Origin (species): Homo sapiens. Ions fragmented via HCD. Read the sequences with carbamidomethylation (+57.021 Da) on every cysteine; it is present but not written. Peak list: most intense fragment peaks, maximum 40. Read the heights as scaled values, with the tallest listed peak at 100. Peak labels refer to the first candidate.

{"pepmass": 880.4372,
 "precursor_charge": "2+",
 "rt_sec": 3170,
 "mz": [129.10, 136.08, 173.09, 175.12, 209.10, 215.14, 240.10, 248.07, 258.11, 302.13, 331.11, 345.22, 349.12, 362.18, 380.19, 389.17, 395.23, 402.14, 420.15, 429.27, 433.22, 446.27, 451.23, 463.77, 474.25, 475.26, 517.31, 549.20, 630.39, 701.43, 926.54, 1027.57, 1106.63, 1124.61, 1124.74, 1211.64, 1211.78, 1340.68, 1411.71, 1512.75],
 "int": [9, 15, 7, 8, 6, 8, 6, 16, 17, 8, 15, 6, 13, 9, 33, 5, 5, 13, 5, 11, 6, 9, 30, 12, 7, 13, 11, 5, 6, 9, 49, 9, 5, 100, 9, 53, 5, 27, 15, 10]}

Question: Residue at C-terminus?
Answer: Arginine, symbol R.

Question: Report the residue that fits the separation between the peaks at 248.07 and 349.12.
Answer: Subtraction gives 101.05, which matches the residue mass of threonine (T) (101.05).

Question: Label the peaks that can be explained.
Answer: 175.12: y1 +R | 345.22: y3 +GI | 446.27: y4 +T | 517.31: y5 +A | 630.39: y6 +L | 701.43: y7 +A | 926.54: y9 +PQ | 463.77: y9^2+ | 248.07: b2 +SC | 349.12: b3 +T | 420.15: b4 +A | 549.20: b5 +E | 1106.63: y11-18 | 331.11: b3-18 | 402.14: b4-18 | 302.13: internal TAE | 389.17: internal TAES

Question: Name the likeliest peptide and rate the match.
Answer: SCTAESPTPQALATGIR (very strong)